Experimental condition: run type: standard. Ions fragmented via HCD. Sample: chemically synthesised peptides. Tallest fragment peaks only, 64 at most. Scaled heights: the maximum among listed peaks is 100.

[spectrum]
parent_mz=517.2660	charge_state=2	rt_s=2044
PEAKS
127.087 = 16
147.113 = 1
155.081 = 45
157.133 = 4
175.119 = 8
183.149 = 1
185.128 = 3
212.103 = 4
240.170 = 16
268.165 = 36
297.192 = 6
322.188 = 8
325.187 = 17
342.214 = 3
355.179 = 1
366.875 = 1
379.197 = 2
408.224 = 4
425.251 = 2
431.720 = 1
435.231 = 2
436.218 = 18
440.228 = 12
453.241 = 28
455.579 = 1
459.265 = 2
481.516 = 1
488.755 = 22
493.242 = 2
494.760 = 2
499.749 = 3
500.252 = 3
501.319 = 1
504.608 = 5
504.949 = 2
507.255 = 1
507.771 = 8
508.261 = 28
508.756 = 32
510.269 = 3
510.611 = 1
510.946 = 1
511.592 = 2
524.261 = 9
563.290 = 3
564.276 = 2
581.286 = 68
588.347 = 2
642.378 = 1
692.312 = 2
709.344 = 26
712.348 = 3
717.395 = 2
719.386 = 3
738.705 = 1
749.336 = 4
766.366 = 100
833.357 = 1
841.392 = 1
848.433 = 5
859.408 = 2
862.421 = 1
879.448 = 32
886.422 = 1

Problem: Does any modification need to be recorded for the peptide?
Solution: No.

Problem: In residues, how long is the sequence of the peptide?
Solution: Peptide length = 10 residues.

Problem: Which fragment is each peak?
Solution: y1 = 175.119; y2 = 322.188; y4 = 524.261; y5 = 581.286; y6 = 709.344; y6++ = 355.179; y7 = 766.366; y8 = 879.448; y8++ = 440.228; y9++ = 488.755; b2 = 155.081; b3 = 268.165; b4 = 325.187; b5 = 453.241; b6 = 510.269; b8 = 712.348; b9 = 859.408; y6-NH3 = 692.312; y7-NH3 = 749.336; y8-NH3 = 862.421; y8-NH3++ = 431.720; b5-H2O = 435.231; b5-NH3 = 436.218; b6-NH3 = 493.242; b7-H2O = 563.290; b7-NH3 = 564.276; a2 = 127.087; a3 = 240.170; a4 = 297.192; a5 = 425.251; p-H2O++ = 508.261; p-NH3++ = 508.756

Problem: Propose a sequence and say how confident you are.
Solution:
1. GPLGQGAMFR [0.99]